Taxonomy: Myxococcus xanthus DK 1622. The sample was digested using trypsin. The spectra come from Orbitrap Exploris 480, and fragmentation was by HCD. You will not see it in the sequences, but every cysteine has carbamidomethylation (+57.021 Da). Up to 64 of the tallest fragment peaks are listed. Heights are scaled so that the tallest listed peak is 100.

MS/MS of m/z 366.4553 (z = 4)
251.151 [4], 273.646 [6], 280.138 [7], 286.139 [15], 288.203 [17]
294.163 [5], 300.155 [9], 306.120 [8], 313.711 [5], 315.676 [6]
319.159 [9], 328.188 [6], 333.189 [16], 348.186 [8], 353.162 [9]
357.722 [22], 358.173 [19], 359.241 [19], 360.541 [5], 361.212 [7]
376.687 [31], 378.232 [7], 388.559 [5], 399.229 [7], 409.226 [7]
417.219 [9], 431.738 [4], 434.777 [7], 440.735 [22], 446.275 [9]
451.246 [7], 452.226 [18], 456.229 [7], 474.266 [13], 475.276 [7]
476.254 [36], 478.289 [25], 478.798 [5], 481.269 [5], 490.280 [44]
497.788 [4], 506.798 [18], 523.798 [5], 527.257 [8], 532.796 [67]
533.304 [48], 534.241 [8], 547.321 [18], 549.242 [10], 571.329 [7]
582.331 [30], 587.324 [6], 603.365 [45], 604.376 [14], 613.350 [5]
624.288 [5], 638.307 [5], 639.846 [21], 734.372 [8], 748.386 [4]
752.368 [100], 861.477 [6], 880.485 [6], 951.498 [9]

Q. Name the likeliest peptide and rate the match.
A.
  LADVLAKPQAHDGK: 0.99

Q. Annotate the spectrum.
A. [(286.14, "int ADV"), (294.16, "y8³⁺"), (300.16, "b3"), (319.16, "y3"), (328.19, "int DVL"), (376.69, "y7²⁺"), (388.56, "y11³⁺"), (399.23, "b4"), (440.74, "y8²⁺"), (476.25, "y9²⁺"), (523.80, "y10-H2O²⁺"), (527.26, "y5"), (532.80, "y10²⁺"), (549.24, "int PQAHD"), (582.33, "y11²⁺"), (639.85, "y12²⁺"), (752.37, "y7"), (951.50, "y9")]

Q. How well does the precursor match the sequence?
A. Calculated m/z: 366.4558; error: -1.3 ppm.

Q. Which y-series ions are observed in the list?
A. y3, y5, y7, y8, y9, y10, y11 and y12.

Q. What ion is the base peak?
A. That's y7 at m/z 752.368, in other words the last 7 residues (PQAHDGK), charge 1+.

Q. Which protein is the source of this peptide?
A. DUF4920 domain-containing protein (MXAN_1455, Q1DCB1), residues 107 to 120.